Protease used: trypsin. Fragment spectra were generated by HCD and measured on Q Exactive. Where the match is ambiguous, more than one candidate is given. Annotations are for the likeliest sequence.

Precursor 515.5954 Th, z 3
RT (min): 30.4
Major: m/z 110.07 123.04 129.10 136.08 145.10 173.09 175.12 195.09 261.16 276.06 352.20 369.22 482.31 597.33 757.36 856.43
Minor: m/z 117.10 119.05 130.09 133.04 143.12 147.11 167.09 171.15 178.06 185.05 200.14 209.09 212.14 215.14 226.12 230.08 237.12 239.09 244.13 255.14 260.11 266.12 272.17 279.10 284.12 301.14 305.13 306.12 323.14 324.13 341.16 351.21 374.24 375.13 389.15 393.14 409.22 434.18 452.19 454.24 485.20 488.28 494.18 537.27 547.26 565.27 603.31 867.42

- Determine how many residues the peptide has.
  It has 13 residues.

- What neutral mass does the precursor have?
  1543.764 Da, found by subtracting 1.00728 from the m/z and multiplying the difference by 3.

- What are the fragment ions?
  imm. H	110.07
y1-H2O	129.10
y1-NH3	130.09
imm. Y	136.08
y1	147.11
a2	215.14
y2-NH3	244.13
y2	261.16
y3	374.24
y4	488.28
a5	537.27
b5-H2O	547.26
b5	565.27
y5	603.31
y7	867.42

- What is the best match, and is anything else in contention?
  IEGHQLTYDNINK
Confidence: 0.99
Likely co-fragmented peptide: TAVC[+57.0215]DIPPR/2 at m/z 514.76, with b2 173.09, y1 175.12, y2 272.17, y3 369.22, y4 482.31, y5 597.33, y6 757.36, y7 856.43